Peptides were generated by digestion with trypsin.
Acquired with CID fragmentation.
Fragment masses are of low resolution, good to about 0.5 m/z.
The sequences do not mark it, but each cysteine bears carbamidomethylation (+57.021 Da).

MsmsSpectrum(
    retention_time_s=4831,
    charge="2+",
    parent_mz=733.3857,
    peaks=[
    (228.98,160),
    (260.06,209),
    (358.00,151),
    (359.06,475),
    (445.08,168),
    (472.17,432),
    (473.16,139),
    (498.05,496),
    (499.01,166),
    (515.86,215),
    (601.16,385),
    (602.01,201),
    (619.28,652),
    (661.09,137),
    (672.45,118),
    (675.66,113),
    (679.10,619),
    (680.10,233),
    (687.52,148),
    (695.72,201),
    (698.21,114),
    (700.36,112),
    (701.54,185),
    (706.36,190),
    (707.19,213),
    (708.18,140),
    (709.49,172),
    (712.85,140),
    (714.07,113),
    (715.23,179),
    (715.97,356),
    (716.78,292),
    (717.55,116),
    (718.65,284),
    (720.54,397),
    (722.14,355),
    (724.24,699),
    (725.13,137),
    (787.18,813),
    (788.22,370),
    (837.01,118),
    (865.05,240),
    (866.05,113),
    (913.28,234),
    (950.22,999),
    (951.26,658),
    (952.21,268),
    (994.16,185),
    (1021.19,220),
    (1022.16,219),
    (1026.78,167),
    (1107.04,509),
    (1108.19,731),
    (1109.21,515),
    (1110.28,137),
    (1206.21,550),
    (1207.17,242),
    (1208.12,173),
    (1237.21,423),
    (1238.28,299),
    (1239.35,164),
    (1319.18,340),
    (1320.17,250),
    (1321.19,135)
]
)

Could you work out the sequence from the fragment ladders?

The precursor, m/z 733.3857 with charge state 2+, has neutral mass 1464.757 Da.

We read the y series from the C-terminus, starting from water plus a proton (19.018):
y2 260.06: +241.04 = perhaps K/Q + L/I (order unknown)
y3 359.06: +99.00 = V
y4 472.17: +113.11 = L/I
y5 601.16: +128.99 = E
y6 787.18: +186.02 = W
y7 950.22: +163.04 = Y
y8 1021.19: +70.97 = A
y9 1108.19: +87.00 = S
y10 1237.21: +129.02 = E
Remainder from the last y ion to MH+: 228.55 = perhaps D + L/I, or E + V, or M + P, or N + N (order unknown)

b series from the N-terminal end, starting value H+ (1.007):
b2 228.98: +227.97 = perhaps D + L/I, or E + V, or M + P, or N + N (order unknown)
b3 358.00: +129.02 = E
b4 445.08: +87.08 = S
b5 515.86: +70.78 = A
b6 679.10: +163.24 = Y
b7 865.05: +185.95 = W
b8 994.16: +129.11 = E
b9 1107.04: +112.88 = L/I
b10 1206.21: +99.17 = V
b11 1319.18: +112.97 = L/I
MH+ - H2O - last b ion: 128.57 = K/Q

Partial sequence: [227.97 Da]ESAYWELVL(K/Q). L is written for L/I.

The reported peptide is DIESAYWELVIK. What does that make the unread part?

227.97 = DI (calculated 228.111)
Calculated mass 1464.750 Da; observed 1464.757 Da.

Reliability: 99%
What each peak is: 228.98: b2, 260.06: y2, 358.00: b3, 359.06: y3, 445.08: b4, 472.17: y4, 473.16: y4 isotope, 498.05: b5-H2O, 499.01: b5-H2O isotope, 515.86: b5, 601.16: y5, 602.01: y5 isotope, 619.28: y10²⁺, 661.09: b6-H2O, 675.66: y11²⁺, 679.10: b6, 680.10: b6 isotope, 724.24: precursor-H2O²⁺, 787.18: y6, 788.22: y6 isotope, 865.05: b7, 866.05: b7 isotope, 950.22: y7, 951.26: y7 isotope, 994.16: b8, 1021.19: y8, 1107.04: b9, 1108.19: y9, 1109.21: y9 isotope, 1206.21: b10, 1207.17: b10 isotope, 1237.21: y10, 1238.28: y10 isotope, 1319.18: b11, 1320.17: b11 isotope